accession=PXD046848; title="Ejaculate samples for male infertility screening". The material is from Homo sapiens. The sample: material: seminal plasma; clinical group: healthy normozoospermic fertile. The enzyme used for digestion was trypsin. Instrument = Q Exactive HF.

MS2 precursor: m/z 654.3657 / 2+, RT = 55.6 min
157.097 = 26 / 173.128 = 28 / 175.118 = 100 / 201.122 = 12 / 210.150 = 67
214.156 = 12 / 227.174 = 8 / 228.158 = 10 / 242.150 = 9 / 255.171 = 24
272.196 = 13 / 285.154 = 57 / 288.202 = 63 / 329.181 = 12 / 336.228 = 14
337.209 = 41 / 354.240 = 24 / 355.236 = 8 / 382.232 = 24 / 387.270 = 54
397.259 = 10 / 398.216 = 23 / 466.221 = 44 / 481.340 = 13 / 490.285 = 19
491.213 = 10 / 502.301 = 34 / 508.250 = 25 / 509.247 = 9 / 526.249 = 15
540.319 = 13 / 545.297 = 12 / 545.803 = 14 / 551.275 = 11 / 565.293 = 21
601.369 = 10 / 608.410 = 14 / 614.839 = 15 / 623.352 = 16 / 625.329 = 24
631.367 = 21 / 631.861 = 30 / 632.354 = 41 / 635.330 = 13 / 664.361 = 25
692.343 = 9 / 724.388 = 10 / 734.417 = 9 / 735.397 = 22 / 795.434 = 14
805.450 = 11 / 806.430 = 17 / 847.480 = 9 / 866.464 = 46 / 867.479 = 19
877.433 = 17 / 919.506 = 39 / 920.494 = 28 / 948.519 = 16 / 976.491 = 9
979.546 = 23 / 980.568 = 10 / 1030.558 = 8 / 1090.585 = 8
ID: TVQIAAVVDVIR with an aluminium ion in place of three protons (+23.958 Da); the site is not settled, strong, 90%
From protein: Prolactin-inducible protein (PIP, P12273); Protein positions: 107-118; Taxon: Homo sapiens
Fragment ions: 173.128: a2, 175.118: y1, 201.122: b2, 242.150: int. AAV, 288.202: y2, 329.181: b3, 387.270: y3, 398.216: y7²⁺, 508.250: y4-H2O, 526.249: y4, 545.297: y10-H2O²⁺, 545.803: y10-H2O²⁺ M+1, 625.329: y5, 724.388: y6, 795.434: y7, 866.464: y8, 979.546: y9, 1090.585: y10-NH3